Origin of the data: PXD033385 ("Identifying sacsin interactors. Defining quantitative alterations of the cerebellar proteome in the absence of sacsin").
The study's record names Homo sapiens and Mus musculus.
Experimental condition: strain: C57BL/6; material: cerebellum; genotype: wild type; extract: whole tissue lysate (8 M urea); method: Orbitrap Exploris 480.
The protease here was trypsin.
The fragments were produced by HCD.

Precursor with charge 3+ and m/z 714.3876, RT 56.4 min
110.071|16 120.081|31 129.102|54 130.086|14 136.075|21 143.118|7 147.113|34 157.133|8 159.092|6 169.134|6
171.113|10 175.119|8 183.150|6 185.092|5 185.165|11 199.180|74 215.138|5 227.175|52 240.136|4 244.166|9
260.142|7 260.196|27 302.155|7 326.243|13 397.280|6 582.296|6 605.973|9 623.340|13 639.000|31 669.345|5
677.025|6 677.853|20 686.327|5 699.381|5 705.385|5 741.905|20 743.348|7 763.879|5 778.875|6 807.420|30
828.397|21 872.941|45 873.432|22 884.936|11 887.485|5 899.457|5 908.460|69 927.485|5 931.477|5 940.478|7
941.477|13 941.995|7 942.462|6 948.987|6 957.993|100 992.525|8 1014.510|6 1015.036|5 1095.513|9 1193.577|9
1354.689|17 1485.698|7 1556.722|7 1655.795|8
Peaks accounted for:
ion	m/z
y1	147.113
y2	260.196
y5	623.340
y8	1014.510
y11	1354.689
y11^2	677.853
y12^2	741.905
y13^2	807.420
y14^2	872.941
y15^2	908.460
y15^3	605.973
y16^2	957.993
y16^3	639.000
b2	227.175
b3	326.243
b4	397.280
b16^2	941.477
y1-H2O	129.102
y1-NH3	130.086
y11-NH3^2	669.345
y15-H2O^2	899.457
y16-H2O^2	948.987
a2	199.180
internal VA-CO	143.118
internal VA	171.113
internal PS	185.092
internal MK	260.142
internal VAM	302.155
immonium Y	136.075
Rank 1: LIVAMMKPSRLYDAYELK
Estimated probability: 99%
Mods: none; Molecular formula: C98H161N23O26S2; Calculated monoisotopic mass: 2140.1425 Da; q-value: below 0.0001; From protein: Annexin A5 (Anxa5, P48036); Taxon: Mus musculus; Order taken from the database: P8-R10, L11-D13, A14-E16